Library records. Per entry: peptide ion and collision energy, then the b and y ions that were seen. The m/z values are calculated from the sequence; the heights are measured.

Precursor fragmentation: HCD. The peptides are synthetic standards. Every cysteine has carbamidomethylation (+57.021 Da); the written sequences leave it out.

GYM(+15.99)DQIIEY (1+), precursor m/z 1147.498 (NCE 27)
1. 221.092,30 b(2)
2. 368.127,210 b(3)
3. 424.208,20 y(3)
4. 483.154,260 b(4)
5. 611.213,629 b(5)
6. 665.350,20 y(5)
7. 724.297,999 b(6)
8. 837.381,340 b(7)
9. 966.424,150 b(8)

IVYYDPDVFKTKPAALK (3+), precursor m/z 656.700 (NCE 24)
1. 213.160,270 b(2)
2. 376.223,35 b(3)
3. 657.893,212 y(12)++
4. 715.406,118 y(13)++
5. 796.938,200 y(14)++
6. 878.469,999 y(15)++
7. 928.004,82 y(16)++

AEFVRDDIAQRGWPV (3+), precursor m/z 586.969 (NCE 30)
1. 118.086,20 y(1)
2. 201.087,190 b(2)
3. 215.139,609 y(2)
4. 348.155,10 b(3)
5. 407.222,10 y(7)++
6. 417.193,20 b(7)++
7. 614.341,20 y(5)
8. 651.333,50 b(11)++
9. 656.841,30 y(11)++
10. 679.844,180 b(12)++
11. 706.376,110 y(12)++
12. 742.399,110 y(6)
13. 772.884,999 b(13)++
14. 779.910,699 y(13)++
15. 813.437,120 y(7)
16. 833.379,160 b(7)
17. 844.431,80 y(14)++
18. 926.521,20 y(8)
19. 946.463,40 b(8)
20. 1017.500,20 b(9)

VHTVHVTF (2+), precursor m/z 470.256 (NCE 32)
1. 166.086,559 y(1)
2. 237.135,809 b(2)
3. 267.134,699 y(2)
4. 287.658,559 b(5)++
5. 337.193,150 b(6)++
6. 338.182,999 b(3)
7. 387.716,150 b(7)++
8. 420.722,220 y(7)++
9. 437.251,380 b(4)
10. 574.310,769 b(5)
11. 673.378,150 b(6)
12. 703.377,160 y(6)
13. 840.436,40 y(7)

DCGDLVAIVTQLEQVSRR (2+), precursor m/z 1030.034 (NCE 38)
1. 175.119,939 y(1)
2. 276.065,440 b(2)
3. 331.220,60 y(2)
4. 333.086,480 b(3)
5. 418.252,60 y(3)
6. 448.113,989 b(4)
7. 558.810,80 y(9)++
8. 561.197,490 b(5)
9. 645.379,150 y(5)
10. 660.266,270 b(6)
11. 664.886,140 y(11)++
12. 700.404,190 y(12)++
13. 731.303,190 b(7)
14. 749.939,200 y(13)++
15. 806.481,999 y(14)++
16. 844.387,80 b(8)
17. 863.994,70 y(15)++
18. 887.506,60 y(7)
19. 892.505,110 y(16)++
20. 943.455,70 b(9)
21. 972.520,889 y(17)++
22. 1015.564,110 y(8)
23. 1116.612,180 y(9)
24. 1215.680,170 y(10)
25. 1498.870,90 y(13)

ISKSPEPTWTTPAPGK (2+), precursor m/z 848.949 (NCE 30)
1. 147.113,30 y(1)
2. 201.123,30 b(2)
3. 204.134,40 y(2)
4. 301.187,639 y(3)
5. 329.218,280 b(3)
6. 372.224,30 y(4)
7. 416.250,589 b(4)
8. 469.277,350 y(5)
9. 528.280,50 y(10)++
10. 570.325,120 y(6)
11. 641.327,90 y(12)++
12. 642.346,120 b(6)
13. 671.372,100 y(7)
14. 684.843,90 y(13)++
15. 748.891,340 y(14)++
16. 792.407,220 y(15)++
17. 840.446,100 b(8)
18. 857.452,70 y(8)
19. 958.499,30 y(9)
20. 1026.526,40 b(9)
21. 1055.552,470 y(10)
22. 1127.573,30 b(10)
23. 1184.595,70 y(11)
24. 1228.621,100 b(11)
25. 1281.647,999 y(12)
26. 1368.679,380 y(13)
27. 1396.711,170 b(13)
28. 1496.774,20 y(14)

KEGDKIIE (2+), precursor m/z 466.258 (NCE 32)
1. 148.060,31 y(1)
2. 258.145,156 b(2)
3. 261.145,187 y(2)
4. 315.166,31 b(3)
5. 336.190,94 b(6)++
6. 430.193,999 b(4)
7. 502.324,156 y(4)
8. 558.288,749 b(5)
9. 617.350,62 y(5)
10. 671.372,468 b(6)
11. 674.372,624 y(6)
12. 803.415,718 y(7)

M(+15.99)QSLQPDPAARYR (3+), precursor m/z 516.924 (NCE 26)
1. 276.101,160 b(2)
2. 363.133,50 b(3)
3. 367.209,999 y(6)++
4. 424.722,10 y(7)++
5. 473.249,500 y(8)++
6. 476.217,30 b(4)
7. 537.278,140 y(9)++
8. 593.820,210 y(10)++
9. 604.276,60 b(5)
10. 637.336,699 y(11)++
11. 701.365,90 y(12)++
12. 733.410,40 y(6)
13. 816.356,30 b(7)